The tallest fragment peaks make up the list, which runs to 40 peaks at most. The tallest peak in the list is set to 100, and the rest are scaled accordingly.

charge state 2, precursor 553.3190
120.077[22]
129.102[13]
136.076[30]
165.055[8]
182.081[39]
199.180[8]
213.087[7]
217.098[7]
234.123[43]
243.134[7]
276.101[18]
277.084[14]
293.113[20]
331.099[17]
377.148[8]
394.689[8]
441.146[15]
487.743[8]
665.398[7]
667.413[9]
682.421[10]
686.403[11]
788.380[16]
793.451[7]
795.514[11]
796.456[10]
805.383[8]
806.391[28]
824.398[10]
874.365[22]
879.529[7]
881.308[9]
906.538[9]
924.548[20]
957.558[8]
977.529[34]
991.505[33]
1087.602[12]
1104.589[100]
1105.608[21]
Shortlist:
- KPSKLQLEY: 0.99
Modified residues: none; Monoisotopic mass: 1104.6179 Da; Explained intensity: 28%; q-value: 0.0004; Organism: Homo sapiens; Neutral mass: 1104.623 Da
Fragment ions: {"y1": 182.081, "y6": 793.451, "y8": 977.529, "b6": 682.421, "b7": 795.514, "b8": 924.548, "y2-H2O": 293.113, "b6-NH3": 665.398, "b8-H2O": 906.538, "int. PSKLQL": 667.413, "imm Y": 136.076}

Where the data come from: The sample originates from Homo sapiens. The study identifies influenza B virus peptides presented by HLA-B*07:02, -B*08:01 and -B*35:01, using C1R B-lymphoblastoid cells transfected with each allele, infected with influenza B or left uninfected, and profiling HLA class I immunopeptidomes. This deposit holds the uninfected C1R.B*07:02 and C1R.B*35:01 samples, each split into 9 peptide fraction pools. Sample details: strain: C1R.B*35:01; material: B-lymphoblastoid cells; genotype: transfected with HLA-B*35:01; treatment: uninfected; extract: HLA class I peptides immunopurified with W6/32 antibody; fraction: pool 6. Protease digestion: not performed. Acquired on Q Exactive.